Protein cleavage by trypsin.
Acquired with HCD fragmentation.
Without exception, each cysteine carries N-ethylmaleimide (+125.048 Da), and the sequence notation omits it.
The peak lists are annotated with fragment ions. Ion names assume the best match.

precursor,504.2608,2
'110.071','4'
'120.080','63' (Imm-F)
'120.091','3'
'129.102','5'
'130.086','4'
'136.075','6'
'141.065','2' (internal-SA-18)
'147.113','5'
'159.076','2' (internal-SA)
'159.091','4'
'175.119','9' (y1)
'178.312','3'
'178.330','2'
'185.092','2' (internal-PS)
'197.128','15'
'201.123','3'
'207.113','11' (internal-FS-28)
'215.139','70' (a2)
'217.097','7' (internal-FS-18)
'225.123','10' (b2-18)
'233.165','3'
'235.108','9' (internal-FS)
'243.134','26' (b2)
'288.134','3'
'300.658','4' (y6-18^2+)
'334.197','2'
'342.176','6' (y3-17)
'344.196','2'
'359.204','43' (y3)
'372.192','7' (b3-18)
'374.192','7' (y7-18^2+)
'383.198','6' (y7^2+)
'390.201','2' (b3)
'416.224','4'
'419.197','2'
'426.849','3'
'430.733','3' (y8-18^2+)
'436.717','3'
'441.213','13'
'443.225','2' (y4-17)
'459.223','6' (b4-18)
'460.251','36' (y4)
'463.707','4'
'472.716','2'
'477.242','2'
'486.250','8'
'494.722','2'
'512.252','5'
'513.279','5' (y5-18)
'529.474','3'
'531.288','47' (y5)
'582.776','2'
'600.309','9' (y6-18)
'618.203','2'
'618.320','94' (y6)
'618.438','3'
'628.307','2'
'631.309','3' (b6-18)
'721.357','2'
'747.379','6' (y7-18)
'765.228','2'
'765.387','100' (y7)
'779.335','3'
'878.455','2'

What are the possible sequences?
ELFSATPSR
Probability: 99%

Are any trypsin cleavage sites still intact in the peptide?
Count: 0.

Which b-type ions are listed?
b2 and b3.